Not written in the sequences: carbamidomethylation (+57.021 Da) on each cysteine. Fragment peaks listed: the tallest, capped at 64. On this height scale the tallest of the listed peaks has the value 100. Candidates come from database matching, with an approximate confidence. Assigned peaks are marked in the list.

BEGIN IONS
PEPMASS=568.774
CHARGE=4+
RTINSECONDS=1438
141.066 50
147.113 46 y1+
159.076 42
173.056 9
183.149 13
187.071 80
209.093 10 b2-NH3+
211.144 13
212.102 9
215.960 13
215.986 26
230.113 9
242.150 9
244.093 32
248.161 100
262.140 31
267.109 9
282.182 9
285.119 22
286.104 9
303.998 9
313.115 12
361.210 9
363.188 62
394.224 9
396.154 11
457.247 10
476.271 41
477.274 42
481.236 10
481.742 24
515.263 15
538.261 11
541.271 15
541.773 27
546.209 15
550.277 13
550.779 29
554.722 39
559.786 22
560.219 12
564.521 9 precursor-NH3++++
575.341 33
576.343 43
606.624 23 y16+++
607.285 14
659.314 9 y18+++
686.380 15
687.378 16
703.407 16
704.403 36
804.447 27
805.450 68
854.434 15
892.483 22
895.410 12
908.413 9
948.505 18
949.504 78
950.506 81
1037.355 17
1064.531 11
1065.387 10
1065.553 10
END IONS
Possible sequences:
1. QPASAPTSTDHQPHPNYPAQK - low
2. FASSGDDVKIWDASSMTLVDK - very low
Another sequence also explains some of the peaks.

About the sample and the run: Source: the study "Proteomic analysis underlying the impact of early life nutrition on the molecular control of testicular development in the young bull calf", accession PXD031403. Sample organism: Bos taurus. Experimental condition: material: testes parenchyma. Proteins were proteolysed with trypsin. Note that the data were acquired on Q Exactive with HCD fragmentation.